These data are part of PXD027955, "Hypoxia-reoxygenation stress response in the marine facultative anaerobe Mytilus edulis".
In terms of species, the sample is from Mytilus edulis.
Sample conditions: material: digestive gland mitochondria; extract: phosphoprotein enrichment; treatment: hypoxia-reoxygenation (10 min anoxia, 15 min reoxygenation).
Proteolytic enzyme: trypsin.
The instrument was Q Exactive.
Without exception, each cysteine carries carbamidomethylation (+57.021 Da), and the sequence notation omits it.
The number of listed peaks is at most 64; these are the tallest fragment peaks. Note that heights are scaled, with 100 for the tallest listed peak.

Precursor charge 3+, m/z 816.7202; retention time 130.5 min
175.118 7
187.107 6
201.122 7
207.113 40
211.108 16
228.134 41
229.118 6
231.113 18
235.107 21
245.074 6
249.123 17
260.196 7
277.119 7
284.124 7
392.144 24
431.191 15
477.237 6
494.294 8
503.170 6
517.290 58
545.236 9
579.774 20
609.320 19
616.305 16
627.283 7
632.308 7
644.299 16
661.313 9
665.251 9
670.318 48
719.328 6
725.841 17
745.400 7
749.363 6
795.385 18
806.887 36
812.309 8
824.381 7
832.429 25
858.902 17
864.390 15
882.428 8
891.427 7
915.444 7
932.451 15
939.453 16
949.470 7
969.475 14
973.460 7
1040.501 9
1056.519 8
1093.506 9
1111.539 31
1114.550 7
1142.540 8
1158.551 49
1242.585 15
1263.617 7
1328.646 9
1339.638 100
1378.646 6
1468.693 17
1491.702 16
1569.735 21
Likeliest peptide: VQFEDLFTEPEGSHSIDGVWR
Match confidence: 0.99
Alternative assignments: nothing close
Mods: none | Elemental formula: C110H158N28O36 | Calculated mass: 2447.1394 Da | Backbone bonds with an ion: 14 of 20 | Protein: CAV3 (MEDL_66556, A0A8S3VEB4) | Residues: 208-228 | Protein's organism: Mytilus edulis
Interpreted peaks: 175.118 is y1, 201.122 is internal SI, 211.108 is b2-NH3, 228.134 is b2, 229.118 is internal DL, 231.113 is internal FT-H2O, 249.123 is internal FT, 277.119 is internal FE, 284.124 is internal PEG, 392.144 is internal FED, 477.237 is internal DLFT, 517.290 is y4, 632.308 is y5, 661.313 is y12-H2O^2+, 670.318 is y12^2+, 725.841 is y13-H2O^2+, 745.400 is y6, 832.429 is y7, 858.902 is y15^2+, 915.444 is y16^2+, 969.475 is y8, 1056.519 is y9, 1242.585 is y11, 1339.638 is y12, 1468.693 is y13, 1569.735 is y14